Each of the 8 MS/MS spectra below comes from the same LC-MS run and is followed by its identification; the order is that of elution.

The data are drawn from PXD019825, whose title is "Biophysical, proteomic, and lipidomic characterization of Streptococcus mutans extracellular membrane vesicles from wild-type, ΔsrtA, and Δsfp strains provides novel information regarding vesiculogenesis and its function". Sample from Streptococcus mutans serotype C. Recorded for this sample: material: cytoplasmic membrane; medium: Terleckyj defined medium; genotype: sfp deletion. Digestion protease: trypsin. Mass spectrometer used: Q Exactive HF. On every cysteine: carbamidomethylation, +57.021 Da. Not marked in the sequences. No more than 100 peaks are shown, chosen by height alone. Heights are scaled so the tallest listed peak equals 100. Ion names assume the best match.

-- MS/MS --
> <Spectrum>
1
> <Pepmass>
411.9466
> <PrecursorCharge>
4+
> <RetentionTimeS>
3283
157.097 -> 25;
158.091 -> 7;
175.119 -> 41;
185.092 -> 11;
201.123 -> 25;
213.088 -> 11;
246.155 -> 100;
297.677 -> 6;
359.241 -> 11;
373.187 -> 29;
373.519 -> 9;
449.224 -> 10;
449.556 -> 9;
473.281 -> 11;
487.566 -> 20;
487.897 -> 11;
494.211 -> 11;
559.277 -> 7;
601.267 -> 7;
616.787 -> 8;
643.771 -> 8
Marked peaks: y1 (175.119), y2 (246.155), y3 (359.241), y4 (473.281), y10^2+ (559.277), y10^3+ (373.187), y11^2+ (616.787), y12^3+ (449.224), y13^3+ (487.566), b2 (185.092), b12^2+ (643.771), y1-NH3 (158.091), a2 (157.097), internal PD (213.088), y10^3+ isotope (373.519), y12^3+ isotope (449.556), y13^3+ isotope (487.897)
ID: SPDLDAHLVGENIAR with a calcium ion in place of two protons (+37.947 Da); the site is not settled
Reliability: highly likely, 90%
Other contenders: none

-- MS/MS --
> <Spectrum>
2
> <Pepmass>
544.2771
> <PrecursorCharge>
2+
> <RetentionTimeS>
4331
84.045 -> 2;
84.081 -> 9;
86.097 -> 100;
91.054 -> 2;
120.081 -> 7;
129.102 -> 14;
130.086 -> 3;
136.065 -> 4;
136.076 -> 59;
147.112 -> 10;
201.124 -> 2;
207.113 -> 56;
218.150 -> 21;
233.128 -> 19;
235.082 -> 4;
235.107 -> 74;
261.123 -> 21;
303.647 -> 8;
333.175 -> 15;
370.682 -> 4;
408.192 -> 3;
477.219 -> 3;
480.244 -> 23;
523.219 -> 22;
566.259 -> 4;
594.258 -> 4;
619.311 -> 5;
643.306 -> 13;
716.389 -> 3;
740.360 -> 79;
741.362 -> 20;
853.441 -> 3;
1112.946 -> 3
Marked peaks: y1 (147.112), y2 (218.150), y3 (333.175), y4 (480.244), y5 (643.306), y6 (740.360), y6^2+ (370.682), y7 (853.441), b2 (235.107), y1-H2O (129.102), y1-NH3 (130.086), y2-NH3 (201.124), a2 (207.113), internal PY-CO (233.128), internal PY (261.123), internal PYF (408.192), internal PYFN(+0.98) (523.219), internal PYFN(+0.98)A (594.258), Imm-K-NH3 (84.081), Imm-L/I (86.097), Imm-F (120.081), Imm-Y (136.076), y6 isotope (741.362)
ID: YAIPYFN(+0.98)AK
Reliability: almost certain, 99%
Other contenders: none
Precursor mass error: +1.0 ppm; Explained intensity: 94%; Backbone bonds with an ion: 7 of 8; Order not shown by the fragments: Y1-A2

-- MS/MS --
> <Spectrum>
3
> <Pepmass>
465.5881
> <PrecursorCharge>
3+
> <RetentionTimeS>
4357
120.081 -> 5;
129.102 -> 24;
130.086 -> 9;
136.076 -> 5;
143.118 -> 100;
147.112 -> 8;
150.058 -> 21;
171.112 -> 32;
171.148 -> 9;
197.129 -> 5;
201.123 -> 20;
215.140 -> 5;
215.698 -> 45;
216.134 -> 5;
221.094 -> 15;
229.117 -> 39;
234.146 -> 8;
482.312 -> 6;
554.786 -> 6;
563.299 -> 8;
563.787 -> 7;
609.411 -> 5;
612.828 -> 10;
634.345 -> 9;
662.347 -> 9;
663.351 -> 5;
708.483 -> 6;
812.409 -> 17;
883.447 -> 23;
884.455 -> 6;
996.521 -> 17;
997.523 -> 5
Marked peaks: y1 (147.112), y2 (234.146), y8 (812.409), y9 (883.447), y10 (996.521), y11^2+ (563.299), y12^2+ (612.828), y13^2+ (662.347), b2 (171.112), y1-H2O (129.102), y1-NH3 (130.086), y2-H2O (216.134), y11-NH3^2+ (554.786), a2 (143.118), internal IT-H2O (197.129), internal VE-CO (201.123), internal IT (215.140), internal VE (229.117), y9 isotope (884.455), y10 isotope (997.523)
ID: AVVELAGVADITSK + a sodium ion in place of a proton (+21.982 Da) (site open)
Reliability: highly likely, 90%
Other contenders: none

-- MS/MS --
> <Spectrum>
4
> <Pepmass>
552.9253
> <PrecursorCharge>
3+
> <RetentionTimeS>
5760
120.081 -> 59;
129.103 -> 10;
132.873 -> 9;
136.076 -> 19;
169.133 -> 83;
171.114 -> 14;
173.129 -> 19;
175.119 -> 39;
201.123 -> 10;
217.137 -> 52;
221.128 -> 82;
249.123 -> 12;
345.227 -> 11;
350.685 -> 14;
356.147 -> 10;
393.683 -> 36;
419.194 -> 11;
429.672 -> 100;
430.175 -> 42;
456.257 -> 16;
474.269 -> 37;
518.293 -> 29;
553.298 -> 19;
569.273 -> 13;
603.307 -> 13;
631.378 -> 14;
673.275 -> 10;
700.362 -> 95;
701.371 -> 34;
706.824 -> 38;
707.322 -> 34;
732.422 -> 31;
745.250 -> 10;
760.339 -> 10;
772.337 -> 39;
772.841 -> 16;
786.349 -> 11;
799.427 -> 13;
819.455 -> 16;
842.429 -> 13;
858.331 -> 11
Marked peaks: y1 (175.119), y3 (345.227), y4 (474.269), y5 (603.307), y6 (700.362), y6^2+ (350.685), y7 (799.427), y12^2+ (706.824), y13^2+ (772.337), b7 (858.331), y4-H2O (456.257), a2 (217.137), internal VA (171.114), internal PEE (356.147), Imm-F (120.081), y6 isotope (701.371), y12^2+ isotope (707.322), y13^2+ isotope (772.841)
ID: IMFEIADVPEEVAR and a calcium ion in place of two protons (+37.947 Da), position not fixed by the fragments
Reliability: highly likely, 90%
Other contenders: none

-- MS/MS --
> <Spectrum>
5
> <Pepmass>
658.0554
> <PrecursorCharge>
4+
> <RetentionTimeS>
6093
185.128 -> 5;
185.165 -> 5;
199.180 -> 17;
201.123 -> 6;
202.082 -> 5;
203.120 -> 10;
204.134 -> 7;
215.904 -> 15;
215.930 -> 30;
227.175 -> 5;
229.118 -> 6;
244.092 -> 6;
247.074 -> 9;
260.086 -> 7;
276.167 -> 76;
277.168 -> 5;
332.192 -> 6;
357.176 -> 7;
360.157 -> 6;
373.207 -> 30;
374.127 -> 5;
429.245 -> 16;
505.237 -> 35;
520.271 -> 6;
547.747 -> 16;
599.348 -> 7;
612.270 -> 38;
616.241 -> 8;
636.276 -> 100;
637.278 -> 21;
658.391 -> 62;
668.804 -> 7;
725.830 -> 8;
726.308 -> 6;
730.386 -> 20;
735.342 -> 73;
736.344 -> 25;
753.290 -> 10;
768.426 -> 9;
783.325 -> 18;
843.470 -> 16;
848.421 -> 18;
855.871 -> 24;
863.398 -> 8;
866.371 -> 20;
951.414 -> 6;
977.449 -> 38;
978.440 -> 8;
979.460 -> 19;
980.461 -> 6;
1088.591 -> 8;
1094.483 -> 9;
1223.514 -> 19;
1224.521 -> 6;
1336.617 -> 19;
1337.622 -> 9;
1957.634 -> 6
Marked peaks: y2 (276.167), y4 (505.237), y5 (636.276), y6 (735.342), y7 (848.421), b5 (616.241), b6 (753.290), b7 (866.371), b8 (979.460), b9 (1094.483), b9^2+ (547.747), b10 (1223.514), b10^2+ (612.270), b11 (1336.617), b11^2+ (668.804), b12^2+ (725.830), internal AL (185.128), internal II-CO (199.180), internal ID-CO (201.123), internal NS (202.082), internal II (227.175), internal ID (229.118), internal GDA (244.092), internal SGD (260.086), internal ELN (357.176), internal NSGD (374.127), y2 isotope (277.168), y5 isotope (637.278), y6 isotope (736.344), b8 isotope (980.461), b10 isotope (1224.521), b11 isotope (1337.622)
ID: DTHFDHIIDELNSGDALVMNDTR selected as M+1
Reliability: almost certain, 98%
Other contenders: none
Explained intensity: 62%; Backbone bonds with an ion: 13 of 22; Order not shown by the fragments: D1-D5, S13-A16, N20-D21, T22-R23

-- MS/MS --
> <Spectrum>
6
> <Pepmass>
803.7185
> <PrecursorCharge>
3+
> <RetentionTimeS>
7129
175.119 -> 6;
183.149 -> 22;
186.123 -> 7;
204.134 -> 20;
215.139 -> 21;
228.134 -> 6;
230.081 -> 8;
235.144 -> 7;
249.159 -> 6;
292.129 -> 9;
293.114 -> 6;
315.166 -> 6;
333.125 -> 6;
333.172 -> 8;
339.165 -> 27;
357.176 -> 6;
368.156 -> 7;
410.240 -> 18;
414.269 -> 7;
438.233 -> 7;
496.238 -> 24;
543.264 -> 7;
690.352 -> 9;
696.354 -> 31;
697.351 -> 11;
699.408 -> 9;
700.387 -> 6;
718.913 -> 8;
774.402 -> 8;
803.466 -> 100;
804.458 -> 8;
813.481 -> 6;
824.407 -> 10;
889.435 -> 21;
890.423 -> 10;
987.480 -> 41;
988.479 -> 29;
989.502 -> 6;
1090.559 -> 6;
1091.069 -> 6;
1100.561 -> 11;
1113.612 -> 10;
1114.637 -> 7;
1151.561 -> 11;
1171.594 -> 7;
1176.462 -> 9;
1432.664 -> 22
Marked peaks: y2 (204.134), y3 (333.172), y4 (496.238), y6 (696.354), y7 (824.407), y8 (987.480), y9 (1100.561), y10 (1171.594), y12 (1432.664), b3 (357.176), y2-H2O (186.123), y3-H2O (315.166), b3-H2O (339.165), b4-H2O (438.233), a2 (215.139), internal LN (228.134), internal YQ (292.129), internal YE (293.114), y8 isotope (988.479)
ID: ELNVYM(+15.99)PITCAIYQSIYEGK selected as M+1
Reliability: almost certain, 99%
Other contenders: none
Explained intensity: 46%; Backbone bonds with an ion: 10 of 19; Order not shown by the fragments: E1-N3, V4-I8, T9-C10, S15-I16, G19-K20

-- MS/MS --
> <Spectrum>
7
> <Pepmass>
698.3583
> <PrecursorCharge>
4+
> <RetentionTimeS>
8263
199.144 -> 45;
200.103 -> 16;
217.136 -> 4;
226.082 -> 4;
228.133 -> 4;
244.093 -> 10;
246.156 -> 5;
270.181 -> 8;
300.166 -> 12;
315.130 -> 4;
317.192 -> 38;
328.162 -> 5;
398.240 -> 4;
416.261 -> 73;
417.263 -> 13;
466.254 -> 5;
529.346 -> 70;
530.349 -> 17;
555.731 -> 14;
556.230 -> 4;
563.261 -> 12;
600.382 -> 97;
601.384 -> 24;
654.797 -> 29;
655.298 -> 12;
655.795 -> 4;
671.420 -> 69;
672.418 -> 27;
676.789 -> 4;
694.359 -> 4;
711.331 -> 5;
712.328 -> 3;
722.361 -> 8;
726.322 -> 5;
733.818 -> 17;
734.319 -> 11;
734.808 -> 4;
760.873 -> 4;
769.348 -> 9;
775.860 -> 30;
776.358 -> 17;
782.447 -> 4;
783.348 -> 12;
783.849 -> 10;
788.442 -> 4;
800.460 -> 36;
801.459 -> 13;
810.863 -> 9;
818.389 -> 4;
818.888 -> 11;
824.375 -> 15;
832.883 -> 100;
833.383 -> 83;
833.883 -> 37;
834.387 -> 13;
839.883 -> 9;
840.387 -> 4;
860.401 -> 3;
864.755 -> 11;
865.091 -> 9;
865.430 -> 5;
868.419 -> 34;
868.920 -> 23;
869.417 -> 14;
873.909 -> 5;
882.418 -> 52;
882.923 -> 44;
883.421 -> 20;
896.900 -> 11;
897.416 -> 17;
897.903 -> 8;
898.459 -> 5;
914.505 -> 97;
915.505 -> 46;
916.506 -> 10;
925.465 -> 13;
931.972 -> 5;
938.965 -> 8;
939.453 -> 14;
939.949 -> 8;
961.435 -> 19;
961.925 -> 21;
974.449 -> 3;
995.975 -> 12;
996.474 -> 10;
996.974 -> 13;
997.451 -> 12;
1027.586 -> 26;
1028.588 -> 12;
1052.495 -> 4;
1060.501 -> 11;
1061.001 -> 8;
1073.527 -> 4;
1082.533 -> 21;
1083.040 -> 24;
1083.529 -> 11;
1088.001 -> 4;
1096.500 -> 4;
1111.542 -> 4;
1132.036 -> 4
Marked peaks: y2 (246.156), y3 (317.192), y4 (416.261), y5 (529.346), y6 (600.382), y7 (671.420), y8 (800.460), y9 (914.505), y10 (1027.586), y18^2+ (931.972), y21^2+ (1082.533), b2 (199.144), b3 (270.181), b4 (398.240), y3-NH3 (300.166), y8-H2O (782.447), y17-NH3^2+ (873.909), y21-H2O^2+ (1073.527), internal AQ (200.103), internal EN-H2O (226.082), internal LN (228.133), internal EN (244.093), internal NEA (315.130), internal AQQ (328.162), y4 isotope (417.263), y5 isotope (530.349), y6 isotope (601.384), y7 isotope (672.418), y8 isotope (801.459), y9 isotope (915.505), y9 2nd isotope (916.506), y10 isotope (1028.588), y21^2+ isotope (1083.040)
ID: VVAQQTPGFVGADLENVLNEAALVAAR with a calcium ion in place of two protons (+37.947 Da); the site is not settled
Reliability: highly likely, 90%
Other contenders: none

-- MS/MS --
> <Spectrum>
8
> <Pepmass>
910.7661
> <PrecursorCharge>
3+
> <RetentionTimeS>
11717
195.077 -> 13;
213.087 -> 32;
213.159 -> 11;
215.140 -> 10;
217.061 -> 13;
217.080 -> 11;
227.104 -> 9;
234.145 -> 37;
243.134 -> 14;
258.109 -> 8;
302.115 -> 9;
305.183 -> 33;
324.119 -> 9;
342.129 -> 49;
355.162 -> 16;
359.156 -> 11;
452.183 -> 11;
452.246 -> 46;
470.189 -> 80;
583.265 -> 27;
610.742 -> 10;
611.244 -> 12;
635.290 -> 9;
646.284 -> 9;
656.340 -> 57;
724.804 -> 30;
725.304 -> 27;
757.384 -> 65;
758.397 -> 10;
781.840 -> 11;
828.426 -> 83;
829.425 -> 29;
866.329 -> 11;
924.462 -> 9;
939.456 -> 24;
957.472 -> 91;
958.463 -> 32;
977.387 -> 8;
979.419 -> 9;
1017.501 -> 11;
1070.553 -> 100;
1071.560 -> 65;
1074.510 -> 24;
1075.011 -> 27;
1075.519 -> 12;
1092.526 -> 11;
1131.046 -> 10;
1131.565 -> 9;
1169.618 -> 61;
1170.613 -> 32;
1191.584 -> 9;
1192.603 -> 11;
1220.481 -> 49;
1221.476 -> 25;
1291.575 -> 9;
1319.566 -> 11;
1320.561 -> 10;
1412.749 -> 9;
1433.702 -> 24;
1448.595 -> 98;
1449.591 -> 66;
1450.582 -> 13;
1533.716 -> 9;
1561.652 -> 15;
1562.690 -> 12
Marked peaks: y2 (234.145), y3 (305.183), y4 (452.246), y6 (656.340), y7 (757.384), y8 (828.426), y9 (957.472), y10 (1070.553), y11 (1169.618), y20^2+ (1074.510), y21^2+ (1131.046), b2 (213.087), b3 (342.129), b4 (470.189), b5 (583.265), b8 (977.387), b11 (1220.481), b12 (1319.566), b13 (1448.595), b14 (1561.652), y9-H2O (939.456), b2-H2O (195.077), b3-H2O (324.119), b4-H2O (452.183), internal IV (213.159), internal EI-CO (215.140), internal PE (227.104), internal EI (243.134), internal EQ (258.109), internal PEQ (355.162), internal EATG (359.156), y8 isotope (829.425), y10 isotope (1071.560), y20^2+ isotope (1075.011), y20^2+ 2nd isotope (1075.519), y11 isotope (1170.613), b11 isotope (1221.476), b12 isotope (1320.561), b13 isotope (1449.591)
ID: DPEQIDWAADGVEIVLEATGFFASK with a sodium ion in place of a proton (+21.982 Da) (unlocalised)
Reliability: highly likely, 90%
Other contenders: none